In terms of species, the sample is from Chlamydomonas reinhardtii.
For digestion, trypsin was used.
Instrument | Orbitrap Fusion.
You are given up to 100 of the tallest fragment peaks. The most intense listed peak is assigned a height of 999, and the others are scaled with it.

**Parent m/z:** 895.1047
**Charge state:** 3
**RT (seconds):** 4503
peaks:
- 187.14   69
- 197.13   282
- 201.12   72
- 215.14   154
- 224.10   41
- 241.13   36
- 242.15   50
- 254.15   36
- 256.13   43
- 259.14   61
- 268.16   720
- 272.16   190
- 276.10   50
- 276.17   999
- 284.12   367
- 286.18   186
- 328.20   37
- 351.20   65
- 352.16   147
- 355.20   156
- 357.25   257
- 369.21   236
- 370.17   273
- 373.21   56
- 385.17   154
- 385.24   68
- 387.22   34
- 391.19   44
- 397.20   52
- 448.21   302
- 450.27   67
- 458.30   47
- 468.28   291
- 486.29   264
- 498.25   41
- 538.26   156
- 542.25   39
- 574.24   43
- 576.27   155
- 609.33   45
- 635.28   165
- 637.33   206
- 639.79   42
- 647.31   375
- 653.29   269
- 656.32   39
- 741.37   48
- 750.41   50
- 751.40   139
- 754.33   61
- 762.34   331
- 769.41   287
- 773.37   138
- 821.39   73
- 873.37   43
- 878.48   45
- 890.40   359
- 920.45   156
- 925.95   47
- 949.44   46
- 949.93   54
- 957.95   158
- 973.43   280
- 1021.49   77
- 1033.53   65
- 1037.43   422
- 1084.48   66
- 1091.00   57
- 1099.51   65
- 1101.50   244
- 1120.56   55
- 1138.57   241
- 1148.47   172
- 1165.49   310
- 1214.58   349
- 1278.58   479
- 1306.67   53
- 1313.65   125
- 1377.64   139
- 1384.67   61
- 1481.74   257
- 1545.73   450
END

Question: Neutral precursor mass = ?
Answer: The calculation (m/z − 1.00728) × 3 returns 2682.292 Da.

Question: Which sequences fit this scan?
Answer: ITAVTPGEPGSQPAVLQM[Oxidation]QDAQGDTR - 0.99

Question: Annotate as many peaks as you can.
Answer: [(187.14, "a2+"), (197.13, "b2-H2O+"), (201.12, "VT internal"), (215.14, "b2+"), (242.15, "LQ internal"), (254.15, "TAV-H2O internal"), (256.13, "TPG internal"), (259.14, "y2-NH3+"), (268.16, "b3-H2O+"), (272.16, "TAV internal"), (276.10, "QM[Oxidation] internal"), (276.17, "y2+"), (284.12, "PGE internal"), (286.18, "b3+"), (355.20, "VTPG internal"), (357.25, "a4+"), (369.21, "AVTP internal"), (370.17, "PGSQ internal"), (373.21, "TAVT internal"), (385.17, "TPGE internal"), (385.24, "b4+"), (391.19, "y3+"), (448.21, "y4+"), (458.30, "a5+"), (468.28, "b5-H2O+"), (486.29, "b5+"), (538.26, "PGSQPA internal"), (574.24, "y10-H2O++"), (576.27, "y5+"), (639.79, "y11++"), (647.31, "y6+"), (741.37, "y14-CH4SO++"), (751.40, "b8-H2O+"), (762.34, "y7+"), (769.41, "b8+"), (773.37, "y14++"), (873.37, "y8-NH3+"), (890.40, "y8+"), (925.95, "y18-CH4SO++"), (949.44, "y18-NH3++"), (957.95, "y18++"), (973.43, "y9-CH4SO+"), (1037.43, "y9+"), (1091.00, "y21-NH3++"), (1099.51, "y21++"), (1120.56, "b12-H2O+"), (1138.57, "b12+"), (1148.47, "y10-NH3+"), (1165.49, "y10+"), (1214.58, "y11-CH4SO+"), (1278.58, "y11+"), (1306.67, "b14+"), (1313.65, "y12-CH4SO+"), (1377.64, "y12+"), (1384.67, "y13-CH4SO+"), (1481.74, "y14-CH4SO+"), (1545.73, "y14+")]

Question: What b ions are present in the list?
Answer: b2, b3, b4, b5, b8, b12 and b14.

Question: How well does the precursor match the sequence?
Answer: The error is +0.1 ppm relative to the theoretical m/z of 895.1046.

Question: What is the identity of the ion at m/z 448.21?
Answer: The peak at m/z 448.21 is the ion y4+, which here means the last 4 residues (GDTR), charge 1+.

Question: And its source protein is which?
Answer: FAD-binding domain-containing protein (CHLRE_02g096250v5, A0A2K3E1Z1), residues 149 to 174.